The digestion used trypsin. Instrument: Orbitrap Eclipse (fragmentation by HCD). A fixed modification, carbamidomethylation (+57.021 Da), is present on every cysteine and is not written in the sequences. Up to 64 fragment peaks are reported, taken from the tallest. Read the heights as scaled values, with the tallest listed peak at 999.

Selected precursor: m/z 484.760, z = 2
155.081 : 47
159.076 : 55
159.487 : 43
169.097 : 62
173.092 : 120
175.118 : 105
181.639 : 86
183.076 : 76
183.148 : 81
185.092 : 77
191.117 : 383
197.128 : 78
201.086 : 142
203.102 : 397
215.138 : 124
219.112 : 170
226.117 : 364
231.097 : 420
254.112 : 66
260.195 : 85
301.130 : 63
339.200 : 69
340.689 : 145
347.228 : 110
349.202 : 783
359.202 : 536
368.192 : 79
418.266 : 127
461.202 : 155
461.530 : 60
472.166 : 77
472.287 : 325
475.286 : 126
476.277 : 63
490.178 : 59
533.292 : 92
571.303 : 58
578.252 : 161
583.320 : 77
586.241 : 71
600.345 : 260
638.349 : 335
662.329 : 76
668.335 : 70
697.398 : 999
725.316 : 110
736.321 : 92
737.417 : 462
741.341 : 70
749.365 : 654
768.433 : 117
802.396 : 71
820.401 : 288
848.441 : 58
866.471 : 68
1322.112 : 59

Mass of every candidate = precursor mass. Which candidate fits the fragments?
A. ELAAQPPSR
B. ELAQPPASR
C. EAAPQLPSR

(C)
Matching the b and y ions to the spectrum gives 2 for A, 1 for B and 8 for C.

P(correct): 0.99
Peak labels: 173.092 [a2]; 175.118 [y1]; 183.076 [b2-H2O]; 201.086 [b2]; 254.112 [b3-H2O]; 339.200 [internal PQL]; 340.689 [y6-NH3(2+)]; 349.202 [y6(2+)]; 359.202 [y3]; 368.192 [internal AAPQ]; 472.287 [y4]; 583.320 [y5-NH3]; 600.345 [y5]; 697.398 [y6]; 768.433 [y7]